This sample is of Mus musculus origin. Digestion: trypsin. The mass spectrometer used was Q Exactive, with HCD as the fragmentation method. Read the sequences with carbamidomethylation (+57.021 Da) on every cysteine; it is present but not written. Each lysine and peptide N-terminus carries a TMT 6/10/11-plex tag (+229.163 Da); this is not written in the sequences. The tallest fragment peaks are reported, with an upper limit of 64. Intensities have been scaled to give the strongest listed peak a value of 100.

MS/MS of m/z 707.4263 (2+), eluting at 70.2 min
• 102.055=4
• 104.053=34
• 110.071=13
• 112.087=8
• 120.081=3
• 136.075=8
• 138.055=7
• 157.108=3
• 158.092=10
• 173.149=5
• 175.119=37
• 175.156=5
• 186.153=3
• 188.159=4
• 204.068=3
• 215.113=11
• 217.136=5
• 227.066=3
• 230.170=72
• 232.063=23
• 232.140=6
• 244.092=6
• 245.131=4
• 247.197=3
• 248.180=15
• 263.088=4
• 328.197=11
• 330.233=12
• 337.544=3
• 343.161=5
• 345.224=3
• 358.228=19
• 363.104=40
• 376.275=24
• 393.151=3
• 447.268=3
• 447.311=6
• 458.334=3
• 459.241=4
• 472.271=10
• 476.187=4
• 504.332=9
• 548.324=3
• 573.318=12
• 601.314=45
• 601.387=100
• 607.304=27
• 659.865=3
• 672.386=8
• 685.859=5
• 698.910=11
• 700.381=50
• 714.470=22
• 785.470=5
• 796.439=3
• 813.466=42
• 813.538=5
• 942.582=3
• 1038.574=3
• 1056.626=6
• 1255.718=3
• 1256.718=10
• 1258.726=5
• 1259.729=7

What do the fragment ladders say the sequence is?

Neutral mass 1412.838 Da (precursor m/z 707.4263, 2+).

Beginning at water plus a proton (19.018), read the y ions from the C-terminus:
y1 376.275: +357.257 = K(+229.16)
y2 447.311: +71.036 = A
y3 504.332: +57.021 = G
y4 601.387: +97.055 = P
y5 714.470: +113.083 = L/I
y6 813.538: +99.068 = V
y7 942.582: +129.044 = E
y8 1056.626: +114.044 = N
The whole peptide (MH+) lies 357.22 above the last y ion, matching Q with the terminal +229.16

b series read N-terminus first; origin at a proton (1.007):
b1 358.228: +357.221 = Q with the terminal +229.16
b2 472.271: +114.043 = N
b3 601.314: +129.043 = E
b4 700.381: +99.067 = V
b5 813.466: +113.085 = L/I
b? 1038.574: +225.108 = perhaps P + Q (order unknown)
Remaining mass between the last b ion and MH+ - H2O: 357.26 = K(+229.16)

The matched sequence, QNEVLPGAK, has a theoretical mass of 1412.839 Da. Caveat: nothing in these steps tells L from I.

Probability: 0.99
Fragment matches:
y_4	601.39
intact tag	230.17
b_4	700.38
b_3	601.31
b_5	813.47
y_1	376.28
y_5	714.47
b_1	358.23
a_1	330.23
a_3	573.32
prec-NH3 2+	698.91
b_2	472.27
y_3	504.33
a_4	672.39
y_8	1056.63
internal-NE	244.09
y_2	447.31
internal-NEV	343.16
a_5	785.47
y_6	813.54
imm E	102.06
y_7	942.58
b_8	1038.57
b_5-NH3	796.44